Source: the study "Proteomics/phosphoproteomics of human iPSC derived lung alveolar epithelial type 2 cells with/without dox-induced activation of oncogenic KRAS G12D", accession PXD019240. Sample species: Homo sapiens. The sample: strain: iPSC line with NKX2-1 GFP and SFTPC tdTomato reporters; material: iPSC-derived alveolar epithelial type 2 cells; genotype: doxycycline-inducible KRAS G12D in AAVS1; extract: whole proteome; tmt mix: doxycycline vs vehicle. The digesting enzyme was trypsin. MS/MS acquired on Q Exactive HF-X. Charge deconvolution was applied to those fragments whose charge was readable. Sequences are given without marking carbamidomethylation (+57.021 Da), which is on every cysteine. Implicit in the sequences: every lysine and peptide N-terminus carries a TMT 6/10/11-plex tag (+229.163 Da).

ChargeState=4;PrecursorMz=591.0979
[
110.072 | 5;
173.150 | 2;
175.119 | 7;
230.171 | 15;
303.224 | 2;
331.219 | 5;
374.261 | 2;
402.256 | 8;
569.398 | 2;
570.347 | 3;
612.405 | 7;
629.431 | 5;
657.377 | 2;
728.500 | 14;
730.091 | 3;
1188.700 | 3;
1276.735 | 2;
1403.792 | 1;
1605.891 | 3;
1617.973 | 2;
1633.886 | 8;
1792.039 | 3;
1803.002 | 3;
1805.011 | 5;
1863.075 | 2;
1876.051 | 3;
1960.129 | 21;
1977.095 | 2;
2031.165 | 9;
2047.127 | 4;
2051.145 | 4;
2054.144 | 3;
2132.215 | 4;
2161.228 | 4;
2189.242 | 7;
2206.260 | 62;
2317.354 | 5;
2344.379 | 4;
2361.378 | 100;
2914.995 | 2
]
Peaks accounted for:
175.119,y1 +R
629.431,y3 +PK
728.500,y4 +V
1617.973,y10
1792.039,y12 +SS
1863.075,y13 +A
1960.129,y14 +P
2031.165,y15 +A
331.219,b1 +T
402.256,b2 +A
570.347,b4 +PA
657.377,b5 +S
1188.700,b8 +SSK
1403.792,b10 +SQ
1633.886,b12 +TE
612.405,y3-NH3
303.224,a1
374.261,a2
1605.891,a12
2361.378,parent
230.171,intact tag
Sequence: TAPASSSKSQTEVPKR - almost certain
Mods: only the fixed ones | Elemental formula: C93[13C]12H180N25[15N]3O32 | Precursor mass error: -0.3 ppm | Explained intensity: 64% | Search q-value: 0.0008 | Protein match: Proliferation marker protein Ki-67 (MKI67, P46013) | Protein's organism: Homo sapiens | Residues whose order the peaks leave open: S7-K8, S9-Q10, T11-E12, P14-K15